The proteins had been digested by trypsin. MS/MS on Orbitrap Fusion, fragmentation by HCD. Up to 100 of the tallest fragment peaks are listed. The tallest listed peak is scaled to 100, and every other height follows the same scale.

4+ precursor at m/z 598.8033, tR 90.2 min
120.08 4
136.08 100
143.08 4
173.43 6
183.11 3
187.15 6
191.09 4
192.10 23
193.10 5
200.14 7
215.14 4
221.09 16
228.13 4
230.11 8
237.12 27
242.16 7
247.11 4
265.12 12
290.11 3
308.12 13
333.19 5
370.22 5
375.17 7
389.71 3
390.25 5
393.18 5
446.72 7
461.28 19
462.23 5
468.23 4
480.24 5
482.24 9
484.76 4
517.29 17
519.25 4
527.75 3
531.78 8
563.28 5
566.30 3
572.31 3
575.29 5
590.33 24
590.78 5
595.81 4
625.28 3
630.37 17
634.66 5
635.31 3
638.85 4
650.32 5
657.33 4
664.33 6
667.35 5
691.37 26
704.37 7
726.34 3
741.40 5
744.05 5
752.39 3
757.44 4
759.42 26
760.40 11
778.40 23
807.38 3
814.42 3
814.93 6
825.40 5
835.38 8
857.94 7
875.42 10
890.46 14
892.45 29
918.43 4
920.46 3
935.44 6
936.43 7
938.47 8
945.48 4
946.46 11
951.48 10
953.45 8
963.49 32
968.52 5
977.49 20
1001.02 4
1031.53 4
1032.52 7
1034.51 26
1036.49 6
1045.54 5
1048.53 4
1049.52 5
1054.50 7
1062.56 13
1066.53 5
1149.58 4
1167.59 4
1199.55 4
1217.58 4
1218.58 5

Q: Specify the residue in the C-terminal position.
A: K, that is, lysine.

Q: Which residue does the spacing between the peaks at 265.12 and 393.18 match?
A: A difference of 128.06 is observed; it matches glutamine (Q), residue mass 128.06.

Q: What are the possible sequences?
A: YTQVWSHDVTIVANSTEASRK [very high, 99%]

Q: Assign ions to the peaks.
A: imm. Y (136.08), int(TI-CO) (187.15), int(QV-CO) (200.14), int(TI) (215.14), int(QV) (228.13), int(TQ) (230.11), a2 (237.12), b2-H2O (247.11), b2 (265.12), b3-H2O (375.17), y7(2+) (389.71), y3 (390.25), b3 (393.18), y8(2+) (446.72), y4 (461.28), y9(2+) (482.24), y10(2+) (531.78), y5-H2O (572.31), y5 (590.33), y12(2+) (638.85), y18(3+) (667.35), y6 (691.37), y7-H2O (760.40), y7 (778.40), y15(2+) (814.42), y15(2+) isotope (814.93), y16(2+) (857.94), y8-NH3 (875.42), y8 (892.45), y9-H2O (945.48), y9-NH3 (946.46), y9 (963.49), b19-H2O(2+) (1036.49), y10-NH3 (1045.54), y10 (1062.56), b10-H2O (1199.55)

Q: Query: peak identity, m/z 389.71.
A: The ion y7(2+) gives the peak at m/z 389.71; it corresponds to the last 7 residues (STEASRK), charge 2+.

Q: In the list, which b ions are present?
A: b2 and b3.

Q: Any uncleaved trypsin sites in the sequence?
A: Number missed: 1, directly after R20.